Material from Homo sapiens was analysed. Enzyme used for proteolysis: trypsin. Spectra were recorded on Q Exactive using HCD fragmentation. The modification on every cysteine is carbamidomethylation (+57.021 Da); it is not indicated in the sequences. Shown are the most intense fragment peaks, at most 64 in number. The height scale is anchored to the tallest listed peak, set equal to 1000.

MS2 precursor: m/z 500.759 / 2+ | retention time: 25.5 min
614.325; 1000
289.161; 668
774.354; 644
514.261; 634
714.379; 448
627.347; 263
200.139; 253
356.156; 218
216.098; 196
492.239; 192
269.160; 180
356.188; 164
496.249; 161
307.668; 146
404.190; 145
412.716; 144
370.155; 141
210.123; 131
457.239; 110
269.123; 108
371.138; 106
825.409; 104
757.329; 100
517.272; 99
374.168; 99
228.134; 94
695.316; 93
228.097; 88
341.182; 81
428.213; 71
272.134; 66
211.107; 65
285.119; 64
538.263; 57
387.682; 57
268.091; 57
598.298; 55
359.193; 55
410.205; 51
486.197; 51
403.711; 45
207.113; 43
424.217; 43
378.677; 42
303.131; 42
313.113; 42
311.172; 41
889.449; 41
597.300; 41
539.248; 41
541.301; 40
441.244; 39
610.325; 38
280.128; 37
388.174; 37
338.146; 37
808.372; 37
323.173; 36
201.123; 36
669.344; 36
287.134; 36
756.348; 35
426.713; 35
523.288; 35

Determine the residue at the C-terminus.
Histidine [H].

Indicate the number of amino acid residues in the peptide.
It has 10 residues.

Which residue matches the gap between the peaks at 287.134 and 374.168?
The match is serine (S): gap 87.034, residue mass 87.032.

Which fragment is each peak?
269.160: y2+, 356.188: y3+, 457.239: y4+, 514.261: y5+, 627.347: y6+, 714.379: y7+, 287.134: b3+, 374.168: b4+, 496.249: y5-H2O+, 825.409: y8-NH3+, 412.716: y8-H2O++, 269.123: b3-H2O+, 356.156: b4-H2O+, 492.239: prec-NH3++, 285.119: int(SQS-H2O), 303.131: int(SQS), 359.193: int(SIGT)

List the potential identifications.
ASQSIGTSIH
Estimated probability: 99%

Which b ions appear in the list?
b3 and b4.